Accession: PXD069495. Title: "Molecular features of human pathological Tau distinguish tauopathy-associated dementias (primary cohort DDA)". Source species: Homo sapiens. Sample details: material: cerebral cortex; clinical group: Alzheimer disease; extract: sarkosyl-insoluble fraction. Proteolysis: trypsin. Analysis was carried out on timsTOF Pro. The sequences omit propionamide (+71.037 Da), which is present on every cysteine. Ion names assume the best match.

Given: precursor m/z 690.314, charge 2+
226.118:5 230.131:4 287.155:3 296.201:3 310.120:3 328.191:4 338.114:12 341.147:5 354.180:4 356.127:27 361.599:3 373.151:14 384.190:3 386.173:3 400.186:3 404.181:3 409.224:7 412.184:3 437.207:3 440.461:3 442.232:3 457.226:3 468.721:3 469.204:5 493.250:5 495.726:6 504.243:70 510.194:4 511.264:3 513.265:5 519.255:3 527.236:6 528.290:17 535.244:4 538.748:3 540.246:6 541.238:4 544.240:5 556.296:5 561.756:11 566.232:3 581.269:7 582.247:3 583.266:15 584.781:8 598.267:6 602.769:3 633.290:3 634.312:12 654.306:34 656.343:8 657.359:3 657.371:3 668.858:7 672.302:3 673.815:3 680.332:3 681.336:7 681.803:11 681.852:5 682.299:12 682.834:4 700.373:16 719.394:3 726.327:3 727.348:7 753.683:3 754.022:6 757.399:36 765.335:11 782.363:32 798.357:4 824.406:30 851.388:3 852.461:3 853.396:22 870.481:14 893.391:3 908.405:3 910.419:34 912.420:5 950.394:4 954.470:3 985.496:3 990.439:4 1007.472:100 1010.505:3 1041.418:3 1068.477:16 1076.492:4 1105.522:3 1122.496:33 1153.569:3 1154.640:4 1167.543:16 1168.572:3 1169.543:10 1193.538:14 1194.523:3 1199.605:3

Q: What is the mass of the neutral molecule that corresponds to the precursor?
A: 1378.613 Da, calculated as (m/z − 1.00728) × 2.

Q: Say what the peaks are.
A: 409.224 (y3 +FSR), 583.266 (y4 +C), 654.306 (y5 +A), 782.363 (y6 +Q), 853.396 (y7 +A), 910.419 (y8 +G), 1007.472 (y9 +P), 504.243 (y9^2+), 1122.496 (y10 +D), 561.756 (y10^2+), 1193.538 (y11 +A), 373.151 (b3 +WAD), 598.267 (b6 +PGA), 726.327 (b7 +Q), 566.232 (y4-NH3), 765.335 (y6-NH3), 893.391 (y8-NH3), 990.439 (y9-NH3), 495.726 (y9-NH3^2+), 230.131 (a2), 681.803 (prec-NH3^2+), 226.118 (int. PGA), 341.147 (int. ADPG), 354.180 (int. PGAQ), 682.299 (prec-NH3^2+ iso1)

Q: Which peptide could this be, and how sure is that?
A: WADPGAQACFSR
How sure: almost certain